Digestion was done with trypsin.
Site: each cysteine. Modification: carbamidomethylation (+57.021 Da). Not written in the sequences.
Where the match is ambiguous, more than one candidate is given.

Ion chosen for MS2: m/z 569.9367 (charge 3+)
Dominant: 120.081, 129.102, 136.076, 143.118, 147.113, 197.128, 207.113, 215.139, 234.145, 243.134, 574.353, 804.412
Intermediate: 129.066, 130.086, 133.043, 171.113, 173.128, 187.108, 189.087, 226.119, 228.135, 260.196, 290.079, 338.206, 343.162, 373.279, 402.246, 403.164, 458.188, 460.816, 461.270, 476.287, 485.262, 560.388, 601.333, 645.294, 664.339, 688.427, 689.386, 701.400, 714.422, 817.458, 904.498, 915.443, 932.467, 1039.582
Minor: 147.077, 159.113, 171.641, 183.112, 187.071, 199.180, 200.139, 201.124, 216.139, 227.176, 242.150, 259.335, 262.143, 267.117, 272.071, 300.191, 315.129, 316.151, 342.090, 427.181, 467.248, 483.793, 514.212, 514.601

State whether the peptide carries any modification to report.
Negative.

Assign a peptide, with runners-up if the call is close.
EILECMQDDLNISK
Estimated probability: 0.99

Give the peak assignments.
129.102  y(1)-H2O
130.086  y(1)-NH3
133.043  C(cam) immonium
147.113  y(1)
215.139  a(2)
216.139  y(2)-H2O
234.145  y(2)
243.134  b(2)
338.206  b(3)-H2O
343.162  internal-DLN
403.164  internal-LEC
458.188  internal-DDLN
461.270  y(4)
467.248  b(4)-H2O
485.262  b(4)
574.353  y(5)
645.294  b(5)
689.386  y(6)
804.412  y(7)
915.443  y(8)-NH3
932.467  y(8)
Looks chimeric with: SFKLPQVSEESVLLK (3+), giving y(2) 260.196, y(3) 373.279, b(4) 476.287, y(6) 688.427, b(6) 701.400, y(8) 904.498